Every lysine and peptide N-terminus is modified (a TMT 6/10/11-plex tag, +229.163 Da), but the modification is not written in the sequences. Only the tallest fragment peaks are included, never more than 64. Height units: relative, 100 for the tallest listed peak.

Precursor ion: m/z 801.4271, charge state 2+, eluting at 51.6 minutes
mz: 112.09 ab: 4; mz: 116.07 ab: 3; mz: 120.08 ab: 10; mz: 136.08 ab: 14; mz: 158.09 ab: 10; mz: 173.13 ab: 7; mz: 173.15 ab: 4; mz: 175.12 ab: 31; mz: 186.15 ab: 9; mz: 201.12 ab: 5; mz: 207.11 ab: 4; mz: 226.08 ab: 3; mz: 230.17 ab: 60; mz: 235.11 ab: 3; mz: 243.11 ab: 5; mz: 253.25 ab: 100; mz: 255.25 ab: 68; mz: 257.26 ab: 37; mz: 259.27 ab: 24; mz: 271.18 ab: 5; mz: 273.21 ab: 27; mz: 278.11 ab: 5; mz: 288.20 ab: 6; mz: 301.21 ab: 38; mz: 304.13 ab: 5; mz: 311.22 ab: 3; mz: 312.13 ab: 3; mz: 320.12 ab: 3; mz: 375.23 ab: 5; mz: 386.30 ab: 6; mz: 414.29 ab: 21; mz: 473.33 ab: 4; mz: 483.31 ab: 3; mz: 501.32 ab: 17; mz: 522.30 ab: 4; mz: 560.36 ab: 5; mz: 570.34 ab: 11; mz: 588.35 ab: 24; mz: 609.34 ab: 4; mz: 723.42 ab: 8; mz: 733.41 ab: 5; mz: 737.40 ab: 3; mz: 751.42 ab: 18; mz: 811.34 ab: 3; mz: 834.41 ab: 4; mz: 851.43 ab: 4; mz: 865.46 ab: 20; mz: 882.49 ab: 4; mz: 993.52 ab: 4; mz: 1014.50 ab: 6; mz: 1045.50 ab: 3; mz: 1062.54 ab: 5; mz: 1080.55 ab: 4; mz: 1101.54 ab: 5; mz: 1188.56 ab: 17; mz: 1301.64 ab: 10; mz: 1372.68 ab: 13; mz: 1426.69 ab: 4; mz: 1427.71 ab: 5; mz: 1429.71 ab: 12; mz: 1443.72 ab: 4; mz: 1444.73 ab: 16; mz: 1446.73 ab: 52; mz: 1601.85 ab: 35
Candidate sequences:
- ALSSYNQSFSLR - secure, 99%
Mods: only the fixed ones; Calculated mass: 1600.8412 Da; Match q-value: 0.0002; Observed mass: 1600.840 Da
Peak assignments: imm R-17 (112.09); imm F (120.08); imm Y (136.08); y1-17 (158.09); LS-28 internal (173.13); y1 (175.12); LS internal (201.12); SF-28 internal (207.11); whole tag (230.17); SF internal (235.11); NQ internal (243.11); y2-17 (271.18); a1 (273.21); YN internal (278.11); y2 (288.20); b1 (301.21); y3 (375.23); a2 (386.30); b2 (414.29); a3 (473.33); b3-18 (483.31); b3 (501.32); y4 (522.30); a4 (560.36); b4-18 (570.34); b4 (588.35); y5 (609.34); a5 (723.42); b5-18 (733.41); y6 (737.40); b5 (751.42); y7-17 (834.41); y7 (851.43); b6 (865.46); b7 (993.52); y8 (1014.50); b8-18 (1062.54); b8 (1080.55); y9 (1101.54); y10 (1188.56); y11 (1301.64); precursor (1601.85)

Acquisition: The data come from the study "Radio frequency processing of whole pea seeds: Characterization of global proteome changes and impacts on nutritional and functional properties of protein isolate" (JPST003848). Sample origin: Lathyrus oleraceus subsp. oleraceus. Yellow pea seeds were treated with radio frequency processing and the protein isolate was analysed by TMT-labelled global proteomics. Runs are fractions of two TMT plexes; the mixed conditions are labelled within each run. Conditions of this sample: material: seed protein isolate. Enzyme: trypsin. Data were collected on Q Exactive.